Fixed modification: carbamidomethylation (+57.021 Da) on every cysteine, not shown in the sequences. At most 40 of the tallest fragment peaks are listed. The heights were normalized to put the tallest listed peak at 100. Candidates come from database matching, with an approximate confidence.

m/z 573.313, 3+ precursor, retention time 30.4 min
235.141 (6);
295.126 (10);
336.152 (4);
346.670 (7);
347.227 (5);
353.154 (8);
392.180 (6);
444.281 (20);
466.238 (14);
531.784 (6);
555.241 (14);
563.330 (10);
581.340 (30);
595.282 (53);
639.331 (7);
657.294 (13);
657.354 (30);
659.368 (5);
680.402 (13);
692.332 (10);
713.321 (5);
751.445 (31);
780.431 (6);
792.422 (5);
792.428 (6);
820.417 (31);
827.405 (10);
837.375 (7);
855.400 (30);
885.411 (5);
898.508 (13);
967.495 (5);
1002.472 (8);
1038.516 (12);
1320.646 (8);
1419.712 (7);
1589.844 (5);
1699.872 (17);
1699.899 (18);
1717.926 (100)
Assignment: KGLVGSDYFAVHPTVK
ID confidence: 99%
PTMs: none; Molecular formula: C80H124N20O22; Theoretical neutral mass: 1716.9199 Da; Share of listed intensity explained: 54%; From protein: Aminopeptidase (CCNA_02933, A0A0H3CBT6); Species: Caulobacter vibrioides; Neutral mass: 1716.917 Da; Cleavage: one end was not made by the enzyme; Residues the ladder does not order: G2-L3, G5-D7, T14-K16
Fragment annotation:
235.141 (6) [?];
295.126 (10) [?];
336.152 (4) [?];
346.670 (7) [?];
347.227 (5) [y3];
353.154 (8) [?];
392.180 (6) [?];
444.281 (20) [y4];
466.238 (14) [?];
531.784 (6) [?];
555.241 (14) [?];
563.330 (10) [y5-H2O];
581.340 (30) [y5];
595.282 (53) [?];
639.331 (7) [?];
657.294 (13) [?];
657.354 (30) [b7];
659.368 (5) [?];
680.402 (13) [y6];
692.332 (10) [?];
713.321 (5) [?];
751.445 (31) [y7];
780.431 (6) [?];
792.422 (5) [a8];
792.428 (6) [?];
820.417 (31) [b8];
827.405 (10) [?];
837.375 (7) [?];
855.400 (30) [?];
885.411 (5) [?];
898.508 (13) [y8];
967.495 (5) [b9];
1002.472 (8) [?];
1038.516 (12) [b10];
1320.646 (8) [y12];
1419.712 (7) [y13];
1589.844 (5) [y15];
1699.872 (17) [?];
1699.899 (18) [?];
1717.926 (100) [precursor]

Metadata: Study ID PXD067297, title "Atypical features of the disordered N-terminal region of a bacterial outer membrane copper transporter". organism=Caulobacter vibrioides NA1000. Sample details: strain: NA1000; medium: PYE. Digested with trypsin. Data acquired on timsTOF Pro.